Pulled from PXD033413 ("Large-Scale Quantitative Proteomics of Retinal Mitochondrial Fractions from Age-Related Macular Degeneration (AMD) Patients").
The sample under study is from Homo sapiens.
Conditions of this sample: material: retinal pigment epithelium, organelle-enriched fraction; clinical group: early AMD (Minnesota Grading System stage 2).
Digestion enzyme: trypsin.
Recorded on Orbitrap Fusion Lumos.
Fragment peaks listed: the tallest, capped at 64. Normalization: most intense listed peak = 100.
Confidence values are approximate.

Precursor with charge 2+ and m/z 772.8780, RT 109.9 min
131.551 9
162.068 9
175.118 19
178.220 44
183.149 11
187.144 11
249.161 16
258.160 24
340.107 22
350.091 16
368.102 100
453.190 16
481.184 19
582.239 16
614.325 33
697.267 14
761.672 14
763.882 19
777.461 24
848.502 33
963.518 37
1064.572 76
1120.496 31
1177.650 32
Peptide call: C[+39.9949]SHLTDAGFTLLAR - possible
Measured neutral mass: 1543.741 Da
Annotation:
131.551 9 unknown
162.068 9 unknown
175.118 19 y1
178.220 44 unknown
183.149 11 unknown
187.144 11 unknown
249.161 16 unknown
258.160 24 unknown
340.107 22 a3
350.091 16 b3-H2O
368.102 100 b3
453.190 16 a4
481.184 19 b4
582.239 16 b5
614.325 33 unknown
697.267 14 b6
761.672 14 unknown
763.882 19 precursor-H2O^2+
777.461 24 y7
848.502 33 y8
963.518 37 y9
1064.572 76 y10
1120.496 31 unknown
1177.650 32 y11